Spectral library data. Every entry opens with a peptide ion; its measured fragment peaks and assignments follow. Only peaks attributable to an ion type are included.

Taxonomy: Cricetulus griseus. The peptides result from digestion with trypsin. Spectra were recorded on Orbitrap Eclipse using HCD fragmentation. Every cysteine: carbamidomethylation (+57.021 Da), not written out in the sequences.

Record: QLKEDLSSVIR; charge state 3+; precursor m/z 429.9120
BEGIN PEAKS
173.128;35 <int. LS-CO>
175.118;39 <y1>
185.165;14 <int. VI-CO>
201.123;13 <int. LS>
213.161;13 <int. VI>
271.176;14 <y2-NH3>
288.203;42 <y2>
298.655;19 <b5-H2O²⁺>
387.272;40 <y3>
423.912;21 <prec-H2O³⁺>
424.243;22 <prec-NH3³⁺>
474.302;100 <y4>
482.262;11 <b4-NH3>
543.324;11 <y5-H2O>
561.334;94 <y5>
596.303;16 <b5-H2O>
597.285;50 <b5-NH3>
614.315;10 <b5>
710.377;13 <b6-NH3>
END PEAKS
ID confidence: almost certain, 99%

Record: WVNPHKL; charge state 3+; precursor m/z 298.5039
BEGIN PEAKS
110.071;30 <immonium H>
132.101;19 <y1>
159.091;100 <immonium W>
247.656;62 <y4²⁺>
260.197;32 <y2>
292.828;55 <prec-NH3³⁺>
354.215;15 <y6²⁺>
363.215;14 <int. PHK>
397.253;32 <y3>
494.309;56 <y4>
608.347;13 <y5>
END PEAKS
ID confidence: almost certain, 99%

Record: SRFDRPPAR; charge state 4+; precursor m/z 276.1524
BEGIN PEAKS
120.080;100 <immonium F>
175.119;19 <y1>
227.112;24 <b2-NH3>
244.138;19 <b2>
246.155;20 <y2>
298.685;39 <y5²⁺>
338.858;44 <y8³⁺>
356.199;45 <y6²⁺>
440.261;21 <y4>
END PEAKS
ID confidence: almost certain, 99%

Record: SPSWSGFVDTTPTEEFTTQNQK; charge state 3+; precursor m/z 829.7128
BEGIN PEAKS
171.112;36 <int. TP-CO>
181.096;30 <int. TP-H2O>
185.093;26 <b2>
199.108;41 <int. TP>
310.140;26 <int. PTE-H2O>
328.152;27 <int. PTE>
389.216;46 <y3>
457.191;48 <int. PTEE>
458.204;23 <b4>
517.275;28 <y4>
618.316;67 <y5>
652.805;29 <y11-H2O²⁺>
661.812;95 <y11²⁺>
719.367;100 <y6>
731.321;22 <b7-H2O>
749.324;29 <b7>
848.392;44 <b8>
849.411;22 <y7-NH3>
866.435;81 <y7>
963.414;36 <b9>
995.477;56 <y8>
1046.457;35 <b10-H2O>
1124.520;48 <y9>
1147.508;40 <b11-H2O>
1165.508;38 <b11>
1225.562;42 <y10>
1305.619;26 <y11-NH3>
1322.615;89 <y11>
END PEAKS
ID confidence: almost certain, 98%

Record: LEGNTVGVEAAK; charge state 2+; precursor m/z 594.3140
BEGIN PEAKS
129.102;11 <y1-H2O>
147.113;13 <y1>
215.139;86 <a2>
218.148;8 <y2>
243.134;50 <b2>
255.106;5 <int. GNT-H2O>
273.118;5 <int. GNT>
289.185;9 <y3>
300.155;8 <b3>
357.175;4 <int. GVEA>
414.194;5 <b4>
418.230;14 <y4>
464.244;5 <y10-H2O²⁺>
517.294;5 <y5>
574.318;61 <y6>
673.385;36 <y7>
774.430;25 <y8>
888.466;9 <y9>
927.483;8 <y10-H2O>
928.469;16 <y10-NH3>
945.497;100 <y10>
1056.521;6 <y11-H2O>
1057.511;8 <y11-NH3>
1074.541;20 <y11>
END PEAKS
ID confidence: almost certain, 99%